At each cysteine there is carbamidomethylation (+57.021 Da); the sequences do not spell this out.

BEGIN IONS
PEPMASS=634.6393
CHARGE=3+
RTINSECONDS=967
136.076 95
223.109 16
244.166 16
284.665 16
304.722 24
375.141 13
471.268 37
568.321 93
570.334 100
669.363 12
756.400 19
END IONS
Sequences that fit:
1. YSEEQKAYFSTPPAQR, 90%
Modifications: none; Molecular formula: C85H124N22O28; Calculated monoisotopic mass: 1900.8955 Da; Mass error: +0.3 ppm; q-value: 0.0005; Protein: Cyanocobalamin reductase / alkylcobalamin dealkylase (MMACHC, Q9Y4U1); Residues: 215-230; Taxon: Homo sapiens; Neutral mass: 1900.896 Da; Residues the ladder does not order: Y1-F9, P13-R16
What each peak is:
- y4, 471.268
- y5, 568.321
- y5++, 284.665
- y6, 669.363
- y7, 756.400
- a2, 223.109
- imm(Y), 136.076

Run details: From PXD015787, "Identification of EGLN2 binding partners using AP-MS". Organism: Homo sapiens. Recorded for this sample: material: cell lysate GST pull-down; extract: GST affinity purification, tryptic peptides. enzyme=trypsin. Fragmentation by HCD; spectra measured on Q Exactive.